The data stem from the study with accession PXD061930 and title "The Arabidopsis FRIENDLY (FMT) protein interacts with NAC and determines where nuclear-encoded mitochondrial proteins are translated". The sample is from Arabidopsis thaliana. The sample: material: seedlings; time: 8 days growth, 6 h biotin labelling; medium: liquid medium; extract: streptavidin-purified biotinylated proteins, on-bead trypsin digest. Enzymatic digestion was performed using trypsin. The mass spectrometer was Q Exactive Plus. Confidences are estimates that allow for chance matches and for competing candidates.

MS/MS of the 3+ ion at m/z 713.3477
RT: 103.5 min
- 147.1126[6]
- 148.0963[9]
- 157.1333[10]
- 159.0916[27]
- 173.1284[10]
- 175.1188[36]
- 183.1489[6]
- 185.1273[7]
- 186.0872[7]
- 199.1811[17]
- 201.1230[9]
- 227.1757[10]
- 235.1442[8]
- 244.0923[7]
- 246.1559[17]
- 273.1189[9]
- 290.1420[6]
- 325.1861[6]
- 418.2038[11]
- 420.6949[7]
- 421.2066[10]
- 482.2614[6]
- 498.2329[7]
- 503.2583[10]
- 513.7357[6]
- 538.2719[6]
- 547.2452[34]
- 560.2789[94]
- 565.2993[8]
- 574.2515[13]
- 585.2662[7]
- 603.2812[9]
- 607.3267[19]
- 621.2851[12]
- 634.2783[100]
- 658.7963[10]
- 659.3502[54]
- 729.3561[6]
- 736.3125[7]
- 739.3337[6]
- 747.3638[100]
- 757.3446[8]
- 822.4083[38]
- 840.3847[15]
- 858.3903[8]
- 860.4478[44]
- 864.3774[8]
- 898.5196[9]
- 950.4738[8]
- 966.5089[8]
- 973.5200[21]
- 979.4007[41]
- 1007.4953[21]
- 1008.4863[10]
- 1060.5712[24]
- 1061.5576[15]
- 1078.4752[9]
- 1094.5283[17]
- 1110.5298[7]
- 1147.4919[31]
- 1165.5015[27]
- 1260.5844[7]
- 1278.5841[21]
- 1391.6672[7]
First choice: KYEAEDQDVSLLLSEQDR 99%
Calculated mass: 2137.0175 Da; Intensity explained: 56%; Bond coverage: 14 of 17; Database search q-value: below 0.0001; Order taken from the database: K1-E3, A4-E5
Identified fragments: y5 = 634.2783 | y6 = 747.3638 | y7 = 860.4478 | b8 = 979.4007 | y1 = 175.1188 | y4 = 547.2452 | b10-H2O = 1147.4919 | b10 = 1165.5015 | y9 = 1060.5712 | y8 = 973.5200 | b11 = 1278.5841 | int(LL-CO) = 199.1811 | b10-H2O²⁺ = 574.2515 | b5 = 621.2851 | y3 = 418.2038 | int(SL-CO) = 173.1284 | b3 = 421.2066 | int(LL) = 227.1757 | b9 = 1078.4752 | int(SL) = 201.1230 | b5-H2O = 603.2812 | y2-NH3 = 273.1189 | b7 = 864.3774 | int(DQ) = 244.0923 | b6 = 736.3125 | b11-H2O = 1260.5844 | b12 = 1391.6672 | y2 = 290.1420 | y6-H2O = 729.3561